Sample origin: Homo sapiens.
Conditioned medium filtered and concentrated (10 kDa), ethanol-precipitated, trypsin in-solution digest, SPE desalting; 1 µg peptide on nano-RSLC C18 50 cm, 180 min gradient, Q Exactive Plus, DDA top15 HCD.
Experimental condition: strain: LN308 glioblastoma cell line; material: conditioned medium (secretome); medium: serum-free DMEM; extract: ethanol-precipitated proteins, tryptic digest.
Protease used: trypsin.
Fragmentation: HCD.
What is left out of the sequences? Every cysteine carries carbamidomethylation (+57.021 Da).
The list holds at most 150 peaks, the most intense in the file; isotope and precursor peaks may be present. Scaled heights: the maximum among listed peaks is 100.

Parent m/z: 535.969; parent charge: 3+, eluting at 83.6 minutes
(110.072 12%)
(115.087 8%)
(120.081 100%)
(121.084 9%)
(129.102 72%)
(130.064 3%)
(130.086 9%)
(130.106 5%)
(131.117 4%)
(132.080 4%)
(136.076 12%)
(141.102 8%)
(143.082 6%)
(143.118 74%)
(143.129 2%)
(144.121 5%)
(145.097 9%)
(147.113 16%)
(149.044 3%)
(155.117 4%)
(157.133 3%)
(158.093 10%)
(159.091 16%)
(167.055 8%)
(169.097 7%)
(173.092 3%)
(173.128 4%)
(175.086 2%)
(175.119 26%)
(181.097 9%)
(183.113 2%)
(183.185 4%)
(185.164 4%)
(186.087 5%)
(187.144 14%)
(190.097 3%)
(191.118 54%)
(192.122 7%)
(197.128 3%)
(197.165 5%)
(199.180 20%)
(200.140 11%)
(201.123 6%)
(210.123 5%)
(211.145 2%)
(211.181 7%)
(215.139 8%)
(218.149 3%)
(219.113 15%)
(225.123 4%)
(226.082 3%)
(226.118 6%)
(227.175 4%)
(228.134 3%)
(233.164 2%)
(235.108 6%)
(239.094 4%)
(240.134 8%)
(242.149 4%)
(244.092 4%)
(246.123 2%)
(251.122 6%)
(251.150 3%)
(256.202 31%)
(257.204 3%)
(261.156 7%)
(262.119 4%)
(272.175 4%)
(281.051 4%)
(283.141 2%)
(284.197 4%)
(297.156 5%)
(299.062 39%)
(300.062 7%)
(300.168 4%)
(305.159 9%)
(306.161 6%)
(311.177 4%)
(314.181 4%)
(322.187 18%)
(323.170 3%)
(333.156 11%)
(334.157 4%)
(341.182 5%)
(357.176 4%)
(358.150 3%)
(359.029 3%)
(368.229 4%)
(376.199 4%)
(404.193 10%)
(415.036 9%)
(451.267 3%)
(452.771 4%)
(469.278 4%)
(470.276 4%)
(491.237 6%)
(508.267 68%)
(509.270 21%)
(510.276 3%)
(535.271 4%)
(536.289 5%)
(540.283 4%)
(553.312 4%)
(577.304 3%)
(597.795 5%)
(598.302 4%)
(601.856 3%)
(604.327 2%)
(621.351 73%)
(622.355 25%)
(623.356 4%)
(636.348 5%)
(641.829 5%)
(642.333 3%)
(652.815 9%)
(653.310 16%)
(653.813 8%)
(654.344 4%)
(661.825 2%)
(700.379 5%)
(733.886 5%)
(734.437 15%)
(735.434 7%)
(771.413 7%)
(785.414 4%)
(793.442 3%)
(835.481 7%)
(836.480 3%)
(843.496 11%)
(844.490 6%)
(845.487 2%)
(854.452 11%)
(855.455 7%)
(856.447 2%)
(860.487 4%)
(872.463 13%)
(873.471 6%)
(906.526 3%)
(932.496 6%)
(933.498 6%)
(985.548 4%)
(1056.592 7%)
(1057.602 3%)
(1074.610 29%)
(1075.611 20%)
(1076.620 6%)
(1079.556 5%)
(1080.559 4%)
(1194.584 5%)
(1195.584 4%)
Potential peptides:
1) AFNAKPAATIIWFR 99%
Mods: none; Calculated monoisotopic mass: 1604.8827 Da; Cleavages seen: 11 of 13; Protein's organism: Homo sapiens
Fragment matches: int(AA-CO) (115.087); F immonium (120.081); F immonium iso1 (121.084); int(PA-CO) (141.102); int(AA) (143.082); int(AT-CO) (145.097); y1-NH3+ (158.093); W immonium (159.091); int(PA) (169.097); int(AT) (173.092); y1+ (175.119); int(NA) (186.087); int(TI-CO) (187.144); a2+ (191.118); a2+ iso1 (192.122); int(TI-H2O) (197.128); int(II-CO) (199.180); int(AK) (200.140); int(TI) (215.139); b2+ (219.113); int(II) (227.175); int(PAA) (240.134); y3-NH3++ (246.123); int(FN) (262.119); int(IW-CO) (272.175); int(IW) (300.168); a3+ (305.159); int(WF-CO) (306.161); y4++ (311.177); int(NAK) (314.181); y2+ (322.187); b3+ (333.156); int(WF) (334.157); int(PAAT) (341.182); int(AKPA) (368.229); a4+ (376.199); b4+ (404.193); y3-NH3+ (491.237); y3+ (508.267); y3+ iso1 (509.270); y3+ iso2 (510.276); y10++ (601.856); y4-NH3+ (604.327); y4+ (621.351); y4+ iso1 (622.355); y4+ iso2 (623.356); b7+ (700.379); y5+ (734.437); y5+ iso1 (735.434); b8+ (771.413); y6+ (835.481); y6+ iso1 (836.480); b9-H2O+ (854.452); b9-H2O+ iso1 (855.455); b9+ (872.463); b9+ iso1 (873.471); y7+ (906.526); b10+ (985.548); y9-H2O+ (1056.592); y9-H2O+ iso1 (1057.602); y9+ (1074.610); y9+ iso1 (1075.611); y9+ iso2 (1076.620)